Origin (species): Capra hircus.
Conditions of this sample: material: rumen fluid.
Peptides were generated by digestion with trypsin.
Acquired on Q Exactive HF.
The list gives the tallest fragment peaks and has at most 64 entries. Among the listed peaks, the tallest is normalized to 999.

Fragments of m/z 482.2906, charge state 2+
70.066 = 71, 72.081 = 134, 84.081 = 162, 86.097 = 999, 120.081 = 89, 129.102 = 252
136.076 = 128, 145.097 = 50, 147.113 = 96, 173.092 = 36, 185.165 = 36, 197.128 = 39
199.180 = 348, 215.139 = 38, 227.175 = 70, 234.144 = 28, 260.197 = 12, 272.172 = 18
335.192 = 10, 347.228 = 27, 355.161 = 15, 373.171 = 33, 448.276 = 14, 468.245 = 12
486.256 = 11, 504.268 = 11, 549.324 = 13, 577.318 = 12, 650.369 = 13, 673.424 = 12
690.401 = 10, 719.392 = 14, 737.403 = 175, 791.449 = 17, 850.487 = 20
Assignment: IISTTTLSK
Match probability: 0.99
Modifications: none | Mass error: +1.9 ppm | Matched intensity: 76% | Backbone bonds with an ion: 8 of 8 | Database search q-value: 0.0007 | Protein: Keratin 4 (KRT4, A0A452G800) | Measured neutral mass: 962.567 Da | Order taken from the database: none
What each peak is:
m/z 84.081: immonium K-NH3
m/z 86.097: immonium L/I
m/z 129.102: y1-H2O
m/z 147.113: y1
m/z 197.128: internal TL-H2O
m/z 199.180: a2
m/z 215.139: internal TL
m/z 227.175: b2
m/z 234.144: y2
m/z 347.228: y3
m/z 448.276: y4
m/z 549.324: y5
m/z 650.369: y6
m/z 719.392: y7-H2O
m/z 737.403: y7
m/z 850.487: y8